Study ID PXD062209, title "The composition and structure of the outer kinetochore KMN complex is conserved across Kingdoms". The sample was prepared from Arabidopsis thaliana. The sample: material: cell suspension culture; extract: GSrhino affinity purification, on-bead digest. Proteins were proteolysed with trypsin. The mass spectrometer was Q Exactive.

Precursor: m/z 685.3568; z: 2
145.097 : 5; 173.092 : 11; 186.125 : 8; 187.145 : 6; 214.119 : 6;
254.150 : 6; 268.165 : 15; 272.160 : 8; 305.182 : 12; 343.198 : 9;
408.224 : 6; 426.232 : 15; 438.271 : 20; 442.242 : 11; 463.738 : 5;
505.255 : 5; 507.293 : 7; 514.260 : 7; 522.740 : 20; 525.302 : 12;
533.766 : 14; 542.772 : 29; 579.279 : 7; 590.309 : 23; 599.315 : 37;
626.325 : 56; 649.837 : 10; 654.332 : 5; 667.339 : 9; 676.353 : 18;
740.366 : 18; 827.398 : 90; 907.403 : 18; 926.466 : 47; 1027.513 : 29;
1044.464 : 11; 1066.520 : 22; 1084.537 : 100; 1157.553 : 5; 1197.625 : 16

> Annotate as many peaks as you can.
305.18 y3+, 442.24 y4+, 626.33 y6+, 740.37 y7+, 827.40 y8+, 926.47 y9+, 463.74 y9++, 1027.51 y10+, 514.26 y10++, 1084.54 y11+, 542.77 y11++, 1197.63 y12+, 599.32 y12++, 649.84 y13++, 173.09 b2+, 343.20 b4+, 505.26 y10-H2O++, 1066.52 y11-H2O+, 533.77 y11-H2O++, 590.31 y12-H2O++, 268.17 b3-H2O+, 426.23 b5-H2O+, 525.30 b6-H2O+, 145.10 a2+, 676.35 precursor-H2O++, 254.15 int TIG-H2O, 272.16 int TIG

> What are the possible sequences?
ATIGTVSNPSHGTK
Estimated probability: 99%
Other possibilities: n/a

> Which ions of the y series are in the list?
y3, y4, y6, y7, y8, y9, y10, y11, y12 and y13.

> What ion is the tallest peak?
mz=1084.537; ion=y11+; description=the last 11 residues (GTVSNPSHGTK), charge 1+

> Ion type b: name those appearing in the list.
b2 and b4.

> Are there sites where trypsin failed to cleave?
No, none.